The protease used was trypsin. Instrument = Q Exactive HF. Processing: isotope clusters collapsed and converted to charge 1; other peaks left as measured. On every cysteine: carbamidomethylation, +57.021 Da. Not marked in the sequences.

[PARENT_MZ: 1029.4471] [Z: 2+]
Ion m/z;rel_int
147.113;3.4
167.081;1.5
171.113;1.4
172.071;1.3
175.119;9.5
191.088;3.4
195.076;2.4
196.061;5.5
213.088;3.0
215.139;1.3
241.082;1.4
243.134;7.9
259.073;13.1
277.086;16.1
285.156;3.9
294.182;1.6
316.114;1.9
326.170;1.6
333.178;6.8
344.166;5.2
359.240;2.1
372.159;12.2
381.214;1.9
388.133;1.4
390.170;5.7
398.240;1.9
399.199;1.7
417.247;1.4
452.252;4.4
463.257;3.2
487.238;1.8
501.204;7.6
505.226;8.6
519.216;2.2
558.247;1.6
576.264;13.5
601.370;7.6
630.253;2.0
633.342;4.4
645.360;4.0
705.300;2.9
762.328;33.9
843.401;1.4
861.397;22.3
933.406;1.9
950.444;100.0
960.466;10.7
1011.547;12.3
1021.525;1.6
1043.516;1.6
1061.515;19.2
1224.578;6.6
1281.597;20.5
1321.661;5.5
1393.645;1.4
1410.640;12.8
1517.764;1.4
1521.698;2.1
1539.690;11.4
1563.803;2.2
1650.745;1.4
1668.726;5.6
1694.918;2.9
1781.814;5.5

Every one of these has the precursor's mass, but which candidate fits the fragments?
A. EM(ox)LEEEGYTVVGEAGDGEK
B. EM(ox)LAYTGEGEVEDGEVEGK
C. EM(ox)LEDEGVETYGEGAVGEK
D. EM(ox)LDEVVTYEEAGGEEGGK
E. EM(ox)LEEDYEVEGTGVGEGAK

Candidate A, EM(ox)LEEEGYTVVGEAGDGEK. Ion types: b and y; matched: 18 for A, 6 for B, 8 for C, 7 for D and 8 for E.

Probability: 0.99
Peak identities:
m/z 147.113: y1
m/z 213.088: b2-CH4SO
m/z 215.139: int LE-CO
m/z 243.134: int LE
m/z 259.073: b2-H2O
m/z 277.086: b2
m/z 316.114: int EEG
m/z 326.170: b3-CH4SO
m/z 333.178: y3
m/z 372.159: b3-H2O
m/z 388.133: int EEE
m/z 390.170: b3
m/z 463.257: int YTVV
m/z 501.204: b4-H2O
m/z 505.226: y5
m/z 519.216: b4
m/z 558.247: y6-H2O
m/z 576.264: y6
m/z 705.300: y7
m/z 762.328: y8
m/z 861.397: y9
m/z 960.466: y10
m/z 1061.515: y11
m/z 1224.578: y12
m/z 1281.597: y13
m/z 1410.640: y14
m/z 1539.690: y15
m/z 1668.726: y16
m/z 1781.814: y17